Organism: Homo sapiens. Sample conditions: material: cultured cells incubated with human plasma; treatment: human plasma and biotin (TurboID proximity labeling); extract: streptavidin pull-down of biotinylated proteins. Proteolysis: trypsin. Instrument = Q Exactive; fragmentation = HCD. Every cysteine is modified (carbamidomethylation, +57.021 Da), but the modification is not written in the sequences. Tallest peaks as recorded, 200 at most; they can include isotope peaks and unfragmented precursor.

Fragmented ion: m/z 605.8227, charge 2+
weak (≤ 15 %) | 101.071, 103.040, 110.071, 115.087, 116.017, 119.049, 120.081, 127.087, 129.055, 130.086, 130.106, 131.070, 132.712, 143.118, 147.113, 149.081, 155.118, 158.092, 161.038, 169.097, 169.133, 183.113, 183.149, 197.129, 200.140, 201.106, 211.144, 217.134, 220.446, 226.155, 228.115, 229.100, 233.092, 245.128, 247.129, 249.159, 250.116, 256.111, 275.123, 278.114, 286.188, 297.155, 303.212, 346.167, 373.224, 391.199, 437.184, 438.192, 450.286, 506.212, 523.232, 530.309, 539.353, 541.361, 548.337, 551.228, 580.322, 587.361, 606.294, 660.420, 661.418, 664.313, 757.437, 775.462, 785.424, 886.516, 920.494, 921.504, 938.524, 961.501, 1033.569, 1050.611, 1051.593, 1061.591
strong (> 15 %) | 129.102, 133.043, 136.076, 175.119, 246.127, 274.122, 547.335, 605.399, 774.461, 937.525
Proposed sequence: CLYNLPFKR
Match confidence: 99%
PTMs: only the fixed ones; Molecular formula: C56H87N15O13S; Error: -1.7 ppm; Cleavages seen: 8 of 8; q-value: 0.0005; Protein: Stabilin-2 (STAB2, Q8WWQ8); Protein positions: 1924-1932; Species: Homo sapiens; Observed mass: 1209.631 Da
Labelled peaks:
175.119 y1
303.212 y2
450.286 y3
547.335 y4
660.420 y5
774.461 y6
937.525 y7
1050.611 y8
274.122 b2
437.184 b3
551.228 b4
664.313 b5
158.092 y1-17
286.188 y2-17
530.309 y4-17
757.437 y6-17
920.494 y7-17
256.111 b2-18
133.043 a1
246.127 a2
523.232 a4
183.149 internal LP-28
211.144 internal LP
217.134 internal PF-28
245.128 internal PF
278.114 internal YN
373.224 internal PFK
391.199 internal LYN
120.081 Imm-F
136.076 Imm-Y
247.129 a2 iso1
275.123 b2 iso1
548.337 y4 iso1
661.418 y5 iso1
775.462 y6 iso1
921.504 y7-17 iso1
938.524 y7 iso1